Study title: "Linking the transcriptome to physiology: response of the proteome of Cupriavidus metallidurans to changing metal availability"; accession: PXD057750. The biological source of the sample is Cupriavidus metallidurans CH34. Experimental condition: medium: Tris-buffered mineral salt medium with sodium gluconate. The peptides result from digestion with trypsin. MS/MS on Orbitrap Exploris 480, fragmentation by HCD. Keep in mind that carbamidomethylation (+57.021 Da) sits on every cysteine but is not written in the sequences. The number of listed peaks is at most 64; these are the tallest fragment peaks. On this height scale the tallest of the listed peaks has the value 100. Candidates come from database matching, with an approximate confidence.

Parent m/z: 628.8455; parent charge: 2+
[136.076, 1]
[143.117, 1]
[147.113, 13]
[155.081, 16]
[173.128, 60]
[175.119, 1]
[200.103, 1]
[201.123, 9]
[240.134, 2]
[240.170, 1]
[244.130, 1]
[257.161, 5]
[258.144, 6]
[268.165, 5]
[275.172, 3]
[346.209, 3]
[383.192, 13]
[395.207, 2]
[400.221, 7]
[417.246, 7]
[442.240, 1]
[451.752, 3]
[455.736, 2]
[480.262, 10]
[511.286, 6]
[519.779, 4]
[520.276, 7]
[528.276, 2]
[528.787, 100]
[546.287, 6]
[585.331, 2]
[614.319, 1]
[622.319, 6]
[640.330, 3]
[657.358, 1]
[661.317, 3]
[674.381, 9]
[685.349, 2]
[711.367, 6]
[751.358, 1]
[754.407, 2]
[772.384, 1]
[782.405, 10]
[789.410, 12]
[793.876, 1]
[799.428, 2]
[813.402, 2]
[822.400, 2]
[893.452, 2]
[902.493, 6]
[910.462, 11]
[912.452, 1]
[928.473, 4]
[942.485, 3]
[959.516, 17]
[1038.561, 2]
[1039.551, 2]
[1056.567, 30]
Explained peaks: y1 147.113 | y2 275.172 | y3 346.209 | y4 417.246 | y5 546.287 | y6 674.381 | y7 789.410 | y7(2+) 395.207 | y8 902.493 | y8(2+) 451.752 | y9 959.516 | y9(2+) 480.262 | y10 1056.567 | y10(2+) 528.787 | y11(2+) 585.331 | b2 201.123 | y2-H2O 257.161 | y2-NH3 258.144 | y4-NH3 400.221 | y5-H2O 528.276 | y6-NH3 657.358 | y7-NH3 772.384 | y9-NH3 942.485 | y10-H2O 1038.561 | y10-NH3 1039.551 | y10-H2O(2+) 519.779 | y10-NH3(2+) 520.276 | a2 173.128 | internal PG 155.081 | internal AQ 200.103 | internal DK 244.130 | internal LPG 268.165 | internal PGLD 383.192 | internal PGLDK 511.286 | internal PGLDKE 640.330
Top hit: SLPGLDKEAAQK (confident)
Formula: C54H93N15O19 | Precursor mass error: -0.6 ppm | Matched intensity: 85% | Precursor neutral mass: 1255.676 Da